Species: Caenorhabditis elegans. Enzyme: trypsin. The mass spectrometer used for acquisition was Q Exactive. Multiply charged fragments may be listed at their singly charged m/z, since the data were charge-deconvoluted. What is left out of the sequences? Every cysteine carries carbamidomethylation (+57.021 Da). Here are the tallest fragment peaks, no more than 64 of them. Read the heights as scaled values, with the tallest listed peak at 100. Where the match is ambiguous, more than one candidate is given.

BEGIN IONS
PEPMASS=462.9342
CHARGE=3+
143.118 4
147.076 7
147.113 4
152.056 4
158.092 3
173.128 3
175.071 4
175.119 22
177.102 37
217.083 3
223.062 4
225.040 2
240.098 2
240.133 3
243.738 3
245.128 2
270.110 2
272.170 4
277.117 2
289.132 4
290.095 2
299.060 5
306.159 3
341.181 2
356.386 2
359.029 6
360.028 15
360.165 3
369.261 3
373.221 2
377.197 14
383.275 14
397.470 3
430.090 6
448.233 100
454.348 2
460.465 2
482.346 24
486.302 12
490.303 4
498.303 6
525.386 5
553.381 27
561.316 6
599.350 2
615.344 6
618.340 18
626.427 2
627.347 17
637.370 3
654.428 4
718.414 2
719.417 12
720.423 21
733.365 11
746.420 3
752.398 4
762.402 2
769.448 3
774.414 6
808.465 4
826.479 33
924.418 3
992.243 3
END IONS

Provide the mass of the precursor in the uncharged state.
1385.781 Da, calculated as (m/z − 1.00728) × 3.

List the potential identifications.
RLLVATN[+0.9840]GIAAMR, probability 99%

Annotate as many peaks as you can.
y4 448.233
b8 826.479
b5 553.381
b4 482.346
y1 175.119
y6 618.340
b3 383.275
y3 377.197
y7 733.365
y5 561.316
a5 525.386
b6 654.428
y2-NH3 289.132
b8-H2O 808.465
y2 306.159
y1-NH3 158.092
b7 769.448
y3-NH3 360.165
internal TN[+0.9840] 217.083
a4 454.348

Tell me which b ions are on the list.
b3, b4, b5, b6, b7 and b8.